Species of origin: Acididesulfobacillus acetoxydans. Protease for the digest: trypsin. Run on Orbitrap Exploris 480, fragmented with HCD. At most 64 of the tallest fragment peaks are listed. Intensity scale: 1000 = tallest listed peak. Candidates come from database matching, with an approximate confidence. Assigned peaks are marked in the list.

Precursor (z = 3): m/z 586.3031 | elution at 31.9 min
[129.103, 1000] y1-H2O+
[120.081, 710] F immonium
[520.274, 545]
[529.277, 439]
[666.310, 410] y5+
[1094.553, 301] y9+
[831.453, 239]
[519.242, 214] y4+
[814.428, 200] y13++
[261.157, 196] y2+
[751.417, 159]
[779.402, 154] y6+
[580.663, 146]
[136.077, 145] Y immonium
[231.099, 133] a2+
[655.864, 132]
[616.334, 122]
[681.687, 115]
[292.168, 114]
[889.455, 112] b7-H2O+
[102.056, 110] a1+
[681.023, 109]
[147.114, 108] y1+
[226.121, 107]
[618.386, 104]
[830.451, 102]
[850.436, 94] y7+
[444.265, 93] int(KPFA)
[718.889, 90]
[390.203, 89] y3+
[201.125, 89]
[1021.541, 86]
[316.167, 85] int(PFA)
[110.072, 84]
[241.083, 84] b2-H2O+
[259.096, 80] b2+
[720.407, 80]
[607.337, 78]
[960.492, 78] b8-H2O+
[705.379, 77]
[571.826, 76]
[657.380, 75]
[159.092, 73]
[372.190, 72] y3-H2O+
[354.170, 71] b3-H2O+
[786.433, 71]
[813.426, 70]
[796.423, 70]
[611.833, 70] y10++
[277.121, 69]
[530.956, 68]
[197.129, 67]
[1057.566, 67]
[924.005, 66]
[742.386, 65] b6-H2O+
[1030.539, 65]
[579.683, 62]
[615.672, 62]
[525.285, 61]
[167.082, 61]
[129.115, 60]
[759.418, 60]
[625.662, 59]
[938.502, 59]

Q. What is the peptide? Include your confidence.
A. EEIYKPFALFEENK (firm)